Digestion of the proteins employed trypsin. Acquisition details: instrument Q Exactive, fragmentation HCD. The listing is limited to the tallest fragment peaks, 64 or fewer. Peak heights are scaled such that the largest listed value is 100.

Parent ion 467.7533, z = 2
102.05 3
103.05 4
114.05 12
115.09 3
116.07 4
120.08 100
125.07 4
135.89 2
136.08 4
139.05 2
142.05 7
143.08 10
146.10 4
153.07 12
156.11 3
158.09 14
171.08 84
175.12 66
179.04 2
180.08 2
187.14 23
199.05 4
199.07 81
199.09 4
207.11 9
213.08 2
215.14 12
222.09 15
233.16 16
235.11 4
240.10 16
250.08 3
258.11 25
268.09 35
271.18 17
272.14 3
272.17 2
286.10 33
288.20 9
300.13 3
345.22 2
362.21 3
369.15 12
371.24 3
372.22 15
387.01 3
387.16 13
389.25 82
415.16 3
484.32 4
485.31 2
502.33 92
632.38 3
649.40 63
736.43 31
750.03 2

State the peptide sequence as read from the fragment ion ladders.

At charge 2+, a precursor m/z of 467.7533 gives a neutral mass of 933.492 Da.

Starting from water plus a proton (19.018), the y series reads from the C-terminus:
y1 175.12: +156.10 = R
y2 288.20: +113.08 = L/I
y3 389.25: +101.05 = T
y4 502.33: +113.08 = L/I
y5 649.40: +147.07 = F
y6 736.43: +87.03 = S
MH+ minus the last y ion: 198.07 = a gap of unknown composition

From the N-terminus, the b series, with one proton (1.007) as its origin:
b1 142.05: +141.04 = D with the terminal +26.02
b2 199.07: +57.02 = G
b3 286.10: +87.03 = S

The spectrum is assigned to (+26.02)-DGSFITLR, calculated mass 933.492 Da. The mass differences alone cannot distinguish L from I.

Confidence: very likely
Marked peaks:
114.05  a1
120.08  imm F
142.05  b1
158.09  y1-17
171.08  a2
175.12  y1
187.14  internal IT-28
199.07  b2
207.11  internal SF-28
215.14  internal IT
235.11  internal SF
258.11  a3
268.09  b3-18
271.18  y2-17
286.10  b3
288.20  y2
362.21  internal FIT
371.24  y3-18
372.22  y3-17
389.25  y3
415.16  b4-18
484.32  y4-18
485.31  y4-17
502.33  y4
632.38  y5-17
649.40  y5
736.43  y6